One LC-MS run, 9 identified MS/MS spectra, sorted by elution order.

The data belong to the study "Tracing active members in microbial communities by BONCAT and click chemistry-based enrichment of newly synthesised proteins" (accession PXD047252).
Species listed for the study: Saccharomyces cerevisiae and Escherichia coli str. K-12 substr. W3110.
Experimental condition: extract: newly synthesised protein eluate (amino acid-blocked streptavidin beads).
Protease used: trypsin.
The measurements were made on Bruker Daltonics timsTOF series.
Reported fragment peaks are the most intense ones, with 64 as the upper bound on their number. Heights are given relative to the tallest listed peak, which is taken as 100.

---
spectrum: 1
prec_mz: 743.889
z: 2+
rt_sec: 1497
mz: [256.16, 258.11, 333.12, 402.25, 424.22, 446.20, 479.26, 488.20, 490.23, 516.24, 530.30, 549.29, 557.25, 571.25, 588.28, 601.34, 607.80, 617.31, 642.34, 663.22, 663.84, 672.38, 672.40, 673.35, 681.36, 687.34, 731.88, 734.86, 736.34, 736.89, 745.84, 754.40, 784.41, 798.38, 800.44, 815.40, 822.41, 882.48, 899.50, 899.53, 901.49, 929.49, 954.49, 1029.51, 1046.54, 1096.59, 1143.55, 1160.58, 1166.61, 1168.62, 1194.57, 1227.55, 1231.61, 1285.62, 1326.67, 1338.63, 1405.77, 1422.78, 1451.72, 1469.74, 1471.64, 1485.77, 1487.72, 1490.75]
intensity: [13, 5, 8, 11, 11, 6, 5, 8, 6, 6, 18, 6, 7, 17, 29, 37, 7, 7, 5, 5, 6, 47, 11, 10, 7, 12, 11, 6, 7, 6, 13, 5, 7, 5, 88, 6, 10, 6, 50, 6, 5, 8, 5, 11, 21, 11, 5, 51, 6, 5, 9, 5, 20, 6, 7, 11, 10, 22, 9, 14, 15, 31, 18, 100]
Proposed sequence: AALANM[Oxidation]VQAAQNLR, probability 99%
Formula: C61H107N21O20S
Organism: Escherichia coli
Peak identities:
* 800.44 = y7
* 1160.58 = y10
* 899.50 = y8
* 672.38 = y6
* 601.34 = y5
* 588.28 = b6
* 1046.54 = y9
* 1231.61 = y11
* 530.30 = y4
* 571.25 = b6-NH3
* 256.16 = b3
* 687.34 = b7
* 1029.51 = y9-NH3
* 402.25 = y3
* 424.22 = b5-NH3
* 333.12 = internal-ANM[Oxidation]
* 607.80 = y11-NH3++
* 815.40 = b8
* 882.48 = y8-NH3
* 446.20 = internal-LANM[Oxidation]
* 798.38 = b8-NH3
* 1143.55 = y10-NH3

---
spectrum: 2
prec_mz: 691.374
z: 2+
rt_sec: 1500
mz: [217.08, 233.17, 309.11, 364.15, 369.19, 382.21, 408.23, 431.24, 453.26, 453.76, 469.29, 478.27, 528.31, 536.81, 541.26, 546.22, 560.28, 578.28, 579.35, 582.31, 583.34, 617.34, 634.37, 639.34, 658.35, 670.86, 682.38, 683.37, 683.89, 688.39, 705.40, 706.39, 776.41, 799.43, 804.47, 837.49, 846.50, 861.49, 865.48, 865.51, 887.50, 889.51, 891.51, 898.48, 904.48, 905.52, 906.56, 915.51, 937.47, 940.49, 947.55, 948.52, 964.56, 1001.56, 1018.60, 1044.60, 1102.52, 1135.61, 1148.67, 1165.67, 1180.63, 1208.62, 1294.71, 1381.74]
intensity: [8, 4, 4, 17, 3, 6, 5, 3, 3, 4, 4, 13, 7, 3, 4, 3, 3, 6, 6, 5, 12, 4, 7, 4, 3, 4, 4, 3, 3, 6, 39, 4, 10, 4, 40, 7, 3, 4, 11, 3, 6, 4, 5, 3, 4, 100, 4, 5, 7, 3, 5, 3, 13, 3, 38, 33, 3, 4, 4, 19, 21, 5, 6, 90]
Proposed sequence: SEFITVARPYAK, probability 99%
Formula: C64H100N16O18
Organism: Escherichia coli
Peak identities:
* 905.52 = y8
* 1381.74 = precursor
* 804.47 = y7
* 705.40 = y6
* 1018.60 = y9
* 1165.67 = y10
* 364.15 = b3
* 478.27 = y4
* 583.34 = y10++
* 217.08 = b2
* 634.37 = y5
* 1294.71 = y11
* 887.50 = y8-H2O
* 578.28 = b5
* 639.34 = y11-NH3++
* 617.34 = y5-NH3
* 904.48 = b8
* 560.28 = b5-H2O
* 453.26 = y8++

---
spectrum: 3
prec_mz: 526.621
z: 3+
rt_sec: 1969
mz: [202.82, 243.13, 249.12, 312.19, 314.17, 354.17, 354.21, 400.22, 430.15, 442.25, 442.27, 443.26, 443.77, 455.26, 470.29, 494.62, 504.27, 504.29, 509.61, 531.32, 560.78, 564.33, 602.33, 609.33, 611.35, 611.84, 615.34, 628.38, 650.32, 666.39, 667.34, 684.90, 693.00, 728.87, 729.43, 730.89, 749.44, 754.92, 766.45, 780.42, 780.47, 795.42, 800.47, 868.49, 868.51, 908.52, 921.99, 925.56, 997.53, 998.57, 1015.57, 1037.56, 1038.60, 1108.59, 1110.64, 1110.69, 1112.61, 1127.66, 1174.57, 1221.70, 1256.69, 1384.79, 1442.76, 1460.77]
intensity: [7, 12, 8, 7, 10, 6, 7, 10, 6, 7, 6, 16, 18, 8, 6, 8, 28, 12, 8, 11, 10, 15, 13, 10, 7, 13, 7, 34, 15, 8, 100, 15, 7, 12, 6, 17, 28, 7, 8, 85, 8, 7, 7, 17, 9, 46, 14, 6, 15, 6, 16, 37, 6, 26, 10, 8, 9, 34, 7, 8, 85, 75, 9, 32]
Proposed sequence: VQELAEKLYSELR, probability 99%
Formula: C70H116N18O23
Organism: Escherichia coli
Peak identities:
* 667.34 = y5
* 780.42 = y6
* 908.52 = y7
* 1037.56 = y8
* 1460.77 = y12-H2O
* 504.27 = y4
* 1108.59 = y9
* 730.89 = y12-H2O++
* 650.32 = y5-NH3
* 602.33 = y10-H2O++
* 400.22 = y3-NH3
* 314.17 = internal-ELA
* 1221.70 = y10
* 611.35 = y10++

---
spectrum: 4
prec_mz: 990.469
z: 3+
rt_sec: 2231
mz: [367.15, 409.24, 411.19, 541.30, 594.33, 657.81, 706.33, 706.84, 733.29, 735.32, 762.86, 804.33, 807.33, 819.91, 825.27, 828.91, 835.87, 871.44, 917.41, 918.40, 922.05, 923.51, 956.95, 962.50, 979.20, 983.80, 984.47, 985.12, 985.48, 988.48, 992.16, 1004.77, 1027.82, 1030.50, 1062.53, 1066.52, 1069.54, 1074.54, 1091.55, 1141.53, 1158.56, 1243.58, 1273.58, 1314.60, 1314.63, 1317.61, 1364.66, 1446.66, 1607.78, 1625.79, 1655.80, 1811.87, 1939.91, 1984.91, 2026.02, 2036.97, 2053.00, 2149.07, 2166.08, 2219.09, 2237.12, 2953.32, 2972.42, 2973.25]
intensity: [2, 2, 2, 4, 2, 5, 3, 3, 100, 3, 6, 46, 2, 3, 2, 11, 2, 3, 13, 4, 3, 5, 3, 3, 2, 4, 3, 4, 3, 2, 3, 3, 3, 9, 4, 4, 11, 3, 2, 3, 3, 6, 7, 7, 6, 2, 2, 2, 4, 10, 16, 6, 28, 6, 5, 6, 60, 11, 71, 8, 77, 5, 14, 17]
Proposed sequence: NQLEVMREQDAPITADQLLAPC[Carbamidomethyl]DGER, probability 99%
Formula: C122H201N37O45S2
Organism: Escherichia coli
Peak identities:
* 733.29 = y6
* 2237.12 = b20
* 2166.08 = b19
* 2053.00 = b18
* 804.33 = y7
* 1939.91 = b17
* 1655.80 = y15
* 917.41 = y8
* 2149.07 = b19-NH3
* 1625.79 = b14
* 1030.50 = y9
* 2219.09 = b20-H2O
* 1273.58 = y11
* 1314.60 = b11
* 1243.58 = b10
* 1811.87 = b16
* 762.86 = b13++
* 657.81 = b11++
* 1607.78 = b14-H2O
* 1158.56 = y10
* 871.44 = b7
* 1074.54 = b19-H2O++
* 706.84 = b12++ M+1
* 706.33 = b12++
* 984.47 = precursor-H2O+++
* 985.48 = y18++
* 1141.53 = y10-NH3
* 367.15 = y6++

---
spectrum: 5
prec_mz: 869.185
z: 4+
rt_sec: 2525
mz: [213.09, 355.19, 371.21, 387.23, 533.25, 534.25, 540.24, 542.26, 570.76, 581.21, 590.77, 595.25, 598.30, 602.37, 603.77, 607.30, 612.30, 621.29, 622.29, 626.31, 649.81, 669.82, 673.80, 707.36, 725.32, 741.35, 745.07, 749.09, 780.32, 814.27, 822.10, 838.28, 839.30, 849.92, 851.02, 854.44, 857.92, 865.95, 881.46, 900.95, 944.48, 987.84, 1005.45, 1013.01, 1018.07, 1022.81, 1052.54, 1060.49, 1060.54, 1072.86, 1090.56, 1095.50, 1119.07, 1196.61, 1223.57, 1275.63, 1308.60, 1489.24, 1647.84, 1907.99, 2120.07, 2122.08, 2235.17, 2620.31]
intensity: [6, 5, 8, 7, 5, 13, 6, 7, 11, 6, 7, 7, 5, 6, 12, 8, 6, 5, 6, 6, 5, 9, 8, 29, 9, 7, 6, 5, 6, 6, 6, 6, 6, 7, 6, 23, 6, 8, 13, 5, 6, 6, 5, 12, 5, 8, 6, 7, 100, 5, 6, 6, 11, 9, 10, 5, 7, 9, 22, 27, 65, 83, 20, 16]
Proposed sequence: IQQQQDIDNGTLPDFISETASIRDADWKIR, probability 90%
Formula: C150H237N43O52
Organism: Escherichia coli
Peak identities:
* 1060.54 = y18++
* 2120.07 = y18
* 707.36 = y18+++
* 1907.99 = y16
* 854.44 = b7
* 1647.84 = y14
* 2620.31 = y23
* 1223.57 = b11-H2O
* 741.35 = b6
* 602.37 = y4
* 626.31 = b5
* 745.07 = y19+++

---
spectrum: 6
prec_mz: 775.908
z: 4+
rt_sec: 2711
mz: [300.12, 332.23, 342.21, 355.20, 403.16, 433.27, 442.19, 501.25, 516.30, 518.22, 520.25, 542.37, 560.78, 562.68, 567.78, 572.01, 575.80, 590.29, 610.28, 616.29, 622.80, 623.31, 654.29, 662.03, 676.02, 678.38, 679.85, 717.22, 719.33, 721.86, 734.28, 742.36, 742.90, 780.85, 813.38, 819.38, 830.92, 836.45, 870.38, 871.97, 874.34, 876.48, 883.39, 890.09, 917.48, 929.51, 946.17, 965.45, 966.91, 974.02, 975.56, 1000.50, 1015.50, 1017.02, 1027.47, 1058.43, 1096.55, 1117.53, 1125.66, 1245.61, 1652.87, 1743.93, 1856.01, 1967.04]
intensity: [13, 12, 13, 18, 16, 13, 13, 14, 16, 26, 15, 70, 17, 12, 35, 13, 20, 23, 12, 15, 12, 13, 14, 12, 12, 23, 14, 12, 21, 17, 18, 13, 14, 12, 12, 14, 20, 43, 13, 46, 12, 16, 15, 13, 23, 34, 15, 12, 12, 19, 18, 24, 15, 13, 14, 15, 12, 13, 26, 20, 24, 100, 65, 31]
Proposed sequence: LDANLKDFEAQLASTETQVGNELAPLKGK, probability 90%
Formula: C135H222N36O47
Organism: Escherichia coli
Peak identities:
* 542.37 = y5
* 1856.01 = y18
* 871.97 = y17++
* 836.45 = y16++
* 1967.04 = y19-NH3
* 1125.66 = y11
* 917.48 = b8
* 1245.61 = b11
* 679.85 = b12++
* 623.31 = b11++
* 332.23 = y3
* 662.03 = y19+++

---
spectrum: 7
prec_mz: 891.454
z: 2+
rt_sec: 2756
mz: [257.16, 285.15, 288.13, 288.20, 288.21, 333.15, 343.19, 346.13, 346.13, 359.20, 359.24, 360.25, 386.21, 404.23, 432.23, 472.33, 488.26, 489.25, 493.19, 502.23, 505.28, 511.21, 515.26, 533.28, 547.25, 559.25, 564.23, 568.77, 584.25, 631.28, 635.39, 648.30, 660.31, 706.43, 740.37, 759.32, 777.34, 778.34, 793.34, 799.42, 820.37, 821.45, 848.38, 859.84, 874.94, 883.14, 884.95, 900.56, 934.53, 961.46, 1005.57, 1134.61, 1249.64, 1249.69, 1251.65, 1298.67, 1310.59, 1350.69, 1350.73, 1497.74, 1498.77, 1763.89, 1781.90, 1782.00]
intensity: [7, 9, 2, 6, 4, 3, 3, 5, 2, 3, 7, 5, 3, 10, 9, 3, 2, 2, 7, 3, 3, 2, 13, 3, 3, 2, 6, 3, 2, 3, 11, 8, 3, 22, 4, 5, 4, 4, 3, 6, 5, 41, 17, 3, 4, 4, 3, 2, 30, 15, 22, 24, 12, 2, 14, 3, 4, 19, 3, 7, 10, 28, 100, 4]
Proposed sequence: AGGVFTDEAIDAYIALR, probability 99%
Formula: C80H124N20O26
Organism: Escherichia coli
Peak identities:
* 1781.90 = precursor
* 821.45 = y7
* 934.53 = y8
* 1134.61 = y10
* 1005.57 = y9
* 706.43 = y6
* 1350.69 = y12
* 848.38 = b9
* 961.46 = b10
* 515.26 = b6-H2O
* 1249.64 = y11
* 635.39 = y5
* 404.23 = a5
* 285.15 = b4
* 432.23 = b5
* 648.30 = b7
* 257.16 = a4
* 1497.74 = y13
* 359.24 = y3
* 493.19 = internal-FTDE
* 288.20 = y2
* 346.13 = internal-TDE
* 759.32 = b8-H2O
* 777.34 = b8
* 740.37 = y13-H2O++
* 1310.59 = b13
* 472.33 = y4

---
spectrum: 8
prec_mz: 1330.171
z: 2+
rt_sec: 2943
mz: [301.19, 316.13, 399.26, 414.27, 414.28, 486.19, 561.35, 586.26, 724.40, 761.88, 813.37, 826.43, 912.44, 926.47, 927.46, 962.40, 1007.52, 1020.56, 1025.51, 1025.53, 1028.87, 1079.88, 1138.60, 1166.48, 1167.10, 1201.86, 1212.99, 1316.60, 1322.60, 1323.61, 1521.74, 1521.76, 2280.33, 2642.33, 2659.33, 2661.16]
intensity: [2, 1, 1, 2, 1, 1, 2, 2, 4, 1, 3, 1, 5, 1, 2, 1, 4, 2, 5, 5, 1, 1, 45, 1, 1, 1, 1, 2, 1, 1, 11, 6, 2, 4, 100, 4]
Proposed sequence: IVDAQGNDVLIPGTDMPAQYFLPGK, probability 90%
Formula: C120H187N29O37S
Organism: Escherichia coli
Peak identities:
* 2659.33 = precursor
* 1138.60 = b11
* 1521.74 = y14
* 912.44 = b9
* 1025.53 = b10
* 724.40 = y6
* 1007.52 = b10-H2O
* 813.37 = b8
* 301.19 = y3
* 414.27 = y4
* 1020.56 = y9
* 561.35 = y5

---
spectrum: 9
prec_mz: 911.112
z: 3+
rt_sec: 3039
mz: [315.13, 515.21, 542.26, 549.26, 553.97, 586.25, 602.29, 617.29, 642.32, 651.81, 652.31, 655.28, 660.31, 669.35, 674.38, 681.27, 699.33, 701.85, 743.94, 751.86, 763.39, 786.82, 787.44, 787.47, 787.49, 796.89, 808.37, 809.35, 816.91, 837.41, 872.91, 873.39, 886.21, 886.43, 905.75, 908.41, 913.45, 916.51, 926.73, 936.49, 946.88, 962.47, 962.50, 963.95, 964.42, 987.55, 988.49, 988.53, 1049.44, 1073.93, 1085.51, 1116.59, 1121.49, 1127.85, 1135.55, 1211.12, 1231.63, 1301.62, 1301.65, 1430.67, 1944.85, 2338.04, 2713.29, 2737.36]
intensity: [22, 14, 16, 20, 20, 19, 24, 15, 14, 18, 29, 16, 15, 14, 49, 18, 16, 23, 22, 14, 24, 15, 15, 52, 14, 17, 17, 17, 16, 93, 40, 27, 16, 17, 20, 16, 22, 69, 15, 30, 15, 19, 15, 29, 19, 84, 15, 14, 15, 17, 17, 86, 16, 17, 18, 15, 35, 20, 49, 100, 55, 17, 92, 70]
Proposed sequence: VSDHALDVVM[Oxidation]FAEANEAELDSILAR, probability 90%
Formula: C117H187N31O42S
Organism: Escherichia coli
Peak identities:
* 1430.67 = b13
* 837.41 = b8
* 1116.59 = y10
* 987.55 = y9
* 916.51 = y8
* 1944.85 = b18
* 787.47 = y7
* 674.38 = y6
* 1301.65 = y12
* 872.91 = b16++
* 936.49 = b9
* 1301.62 = b12
* 964.42 = b18-NH3++
* 808.37 = b15++
* 908.41 = b17++
* 542.26 = b10++
* 1121.49 = b21-H2O++
* 988.49 = y18-H2O++
* 642.32 = b12-H2O++